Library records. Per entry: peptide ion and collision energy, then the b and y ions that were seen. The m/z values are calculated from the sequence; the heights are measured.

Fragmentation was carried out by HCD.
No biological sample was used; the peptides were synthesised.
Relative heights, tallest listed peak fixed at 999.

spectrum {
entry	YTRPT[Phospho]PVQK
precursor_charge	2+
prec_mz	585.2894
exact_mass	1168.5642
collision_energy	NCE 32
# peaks
[147.113] 509 = y1
[265.118] 70 = b2
[275.171] 480 = y2
[374.240] 60 = y3
[421.219] 639 = b3
[471.293] 999 = y4
[699.286] 220 = b5
[749.359] 160 = y6
[895.407] 589 = b7
[1023.466] 260 = b8
}

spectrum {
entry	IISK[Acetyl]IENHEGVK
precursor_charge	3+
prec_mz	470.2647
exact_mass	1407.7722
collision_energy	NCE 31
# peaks
[147.113] 360 = y1
[227.175] 150 = b2
[246.181] 40 = y2
[303.203] 160 = y3
[432.245] 180 = y4
[463.241] 60 = y8++
[548.293] 280 = y9++
[569.304] 170 = y5
[591.809] 849 = y10++
[648.351] 260 = y11++
[683.347] 260 = y6
[812.390] 659 = y7
[925.474] 999 = y8
[1095.579] 50 = y9
}

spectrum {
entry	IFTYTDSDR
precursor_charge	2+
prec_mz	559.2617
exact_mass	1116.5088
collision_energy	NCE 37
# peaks
[175.119] 420 = y1
[261.160] 260 = b2
[290.146] 30 = y2
[362.207] 60 = b3
[377.178] 529 = y3
[492.205] 140 = y4
[593.253] 450 = y5
[756.316] 390 = y6
[857.364] 999 = y7
[1004.432] 270 = y8
}

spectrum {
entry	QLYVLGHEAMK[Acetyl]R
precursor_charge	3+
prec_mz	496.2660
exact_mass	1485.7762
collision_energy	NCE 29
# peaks
[175.119] 70 = y1
[242.150] 70 = b2
[345.224] 50 = y2
[405.213] 20 = b3
[407.205] 519 = y6++
[435.716] 569 = y7++
[476.265] 120 = y3
[492.258] 999 = y8++
[541.792] 509 = y9++
[547.302] 440 = y4
[623.324] 669 = y10++
[676.345] 589 = y5
[679.866] 70 = y11++
[813.404] 70 = y6
[870.425] 240 = y7
[983.509] 130 = y8
}